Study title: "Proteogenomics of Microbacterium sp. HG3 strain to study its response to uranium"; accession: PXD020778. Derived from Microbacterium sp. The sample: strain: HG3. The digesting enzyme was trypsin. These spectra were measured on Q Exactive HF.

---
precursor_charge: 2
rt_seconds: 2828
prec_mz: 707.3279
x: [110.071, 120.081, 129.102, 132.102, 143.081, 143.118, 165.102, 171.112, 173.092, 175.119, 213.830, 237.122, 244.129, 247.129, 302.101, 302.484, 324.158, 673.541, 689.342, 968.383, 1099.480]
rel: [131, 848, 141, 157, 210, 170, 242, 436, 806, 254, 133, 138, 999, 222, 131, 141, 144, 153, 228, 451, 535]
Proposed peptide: TAAAPPEAGGSAADDL
Conf.: strong, 90%
Precursor mass error: -0.5 ppm
Share of listed intensity explained: 44%
Bond coverage: 5 of 15
Measured neutral mass: 1412.641 Da
Order not fixed by the main ion series: T1-A2, P5-D14
Explained peaks:
244.13 b_3
173.09 b_2
1099.48 y_12
247.13 y_2
143.08 int AA
132.10 y_1